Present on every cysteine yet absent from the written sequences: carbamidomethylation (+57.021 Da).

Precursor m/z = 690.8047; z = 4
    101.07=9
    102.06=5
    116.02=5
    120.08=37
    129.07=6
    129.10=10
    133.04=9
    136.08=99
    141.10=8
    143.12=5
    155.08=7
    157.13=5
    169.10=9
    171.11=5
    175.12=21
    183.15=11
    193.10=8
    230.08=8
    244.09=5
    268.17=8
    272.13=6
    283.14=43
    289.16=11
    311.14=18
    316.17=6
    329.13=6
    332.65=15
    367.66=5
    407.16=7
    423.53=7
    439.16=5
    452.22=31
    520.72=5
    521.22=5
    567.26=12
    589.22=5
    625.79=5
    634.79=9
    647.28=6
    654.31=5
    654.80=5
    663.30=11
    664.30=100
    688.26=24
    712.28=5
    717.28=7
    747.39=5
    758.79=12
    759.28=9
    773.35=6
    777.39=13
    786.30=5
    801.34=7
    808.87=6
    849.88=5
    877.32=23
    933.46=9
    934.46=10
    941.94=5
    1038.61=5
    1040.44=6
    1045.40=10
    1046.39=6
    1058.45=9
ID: YFYDQCPAVAGYGPIEQLPDYNR and an aluminium ion in place of three protons (+23.958 Da), position not fixed by the fragments - 0.90
Organism: Mus musculus
Assigned peaks: imm Q = 101.07, imm F = 120.08, AG internal = 129.07, imm C(cam) = 133.04, imm Y = 136.08, PA-CO internal = 141.10, AV-CO internal = 143.12, GP internal = 155.08, PA internal = 169.10, AV internal = 171.11, y1+ = 175.12, DQ internal = 244.09, PAV internal = 268.17, y2-NH3+ = 272.13, a2+ = 283.14, y2+ = 289.16, b2+ = 311.14, CPA internal = 329.13, y5++ = 332.65, YDQ internal = 407.16, y3+ = 452.22, y8-H2O++ = 520.72, y8-NH3++ = 521.22, b4+ = 589.22, y10-H2O++ = 625.79, y10++ = 634.79, y5-NH3+ = 647.28, y11-H2O++ = 654.31, y11++ = 663.30, y5+ = 664.30, b5+ = 717.28, y13++ = 773.35, y6+ = 777.39, y14++ = 808.87, b6+ = 877.32, y8-H2O+ = 1040.44, b8+ = 1045.40, y8+ = 1058.45

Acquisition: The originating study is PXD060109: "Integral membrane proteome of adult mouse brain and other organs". Sample from Mus musculus. Recorded for this sample: genotype: wild type; material: skeletal muscle; extract: integral membrane fraction (carbonate-extracted); time: adult. The sample was digested using trypsin.